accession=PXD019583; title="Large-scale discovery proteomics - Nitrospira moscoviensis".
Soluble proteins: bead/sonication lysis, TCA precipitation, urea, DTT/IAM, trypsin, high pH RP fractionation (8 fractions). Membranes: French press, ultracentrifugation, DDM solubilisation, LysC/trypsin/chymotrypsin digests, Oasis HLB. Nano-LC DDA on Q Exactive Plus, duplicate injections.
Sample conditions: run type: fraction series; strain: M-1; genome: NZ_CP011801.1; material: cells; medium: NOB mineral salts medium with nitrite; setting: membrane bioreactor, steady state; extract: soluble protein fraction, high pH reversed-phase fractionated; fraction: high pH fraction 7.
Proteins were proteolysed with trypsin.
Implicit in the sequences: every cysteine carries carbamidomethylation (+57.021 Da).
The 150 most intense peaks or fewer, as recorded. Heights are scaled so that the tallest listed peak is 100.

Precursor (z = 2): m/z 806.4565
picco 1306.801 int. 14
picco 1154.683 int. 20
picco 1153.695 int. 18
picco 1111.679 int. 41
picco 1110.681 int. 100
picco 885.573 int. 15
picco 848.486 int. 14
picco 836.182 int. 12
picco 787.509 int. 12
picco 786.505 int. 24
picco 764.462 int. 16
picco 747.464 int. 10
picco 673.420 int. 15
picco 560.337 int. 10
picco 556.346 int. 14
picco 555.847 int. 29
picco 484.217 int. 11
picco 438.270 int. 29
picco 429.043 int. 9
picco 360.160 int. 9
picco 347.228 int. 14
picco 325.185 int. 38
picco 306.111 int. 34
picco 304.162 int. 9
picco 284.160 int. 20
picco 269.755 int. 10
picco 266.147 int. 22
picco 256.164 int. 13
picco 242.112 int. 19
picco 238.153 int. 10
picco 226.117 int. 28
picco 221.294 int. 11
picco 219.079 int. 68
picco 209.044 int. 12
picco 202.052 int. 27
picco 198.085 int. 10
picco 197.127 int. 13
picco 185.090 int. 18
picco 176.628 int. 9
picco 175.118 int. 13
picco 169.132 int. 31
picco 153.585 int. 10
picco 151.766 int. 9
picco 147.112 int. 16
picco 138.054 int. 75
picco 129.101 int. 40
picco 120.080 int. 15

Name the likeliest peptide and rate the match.
AM[Oxidation]SPVPQVLLNVTVK 0.99

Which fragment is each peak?
129.10 (y1-H2O+); 147.11 (y1+); 219.08 (b2+); 242.11 (b3-CH4SO+); 266.15 (int(SPV-H2O)); 284.16 (int(SPV)); 306.11 (b3+); 325.19 (int(VPQ)); 347.23 (y3+); 438.27 (int(PQVL)); 484.22 (b5-H2O+); 555.85 (y10++); 556.35 (y10++ 13C); 560.34 (y5+); 673.42 (y6+); 786.51 (y7+); 787.51 (y7+ 13C); 885.57 (y8+); 1110.68 (y10+); 1111.68 (y10+ 13C); 1306.80 (y12+)

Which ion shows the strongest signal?
That peak, m/z 1110.681, is y10+: the last 10 residues (PQVLLNVTVK), charge 1+.

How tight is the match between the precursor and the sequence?
Calculated m/z: 806.4606; error: -5.0 ppm.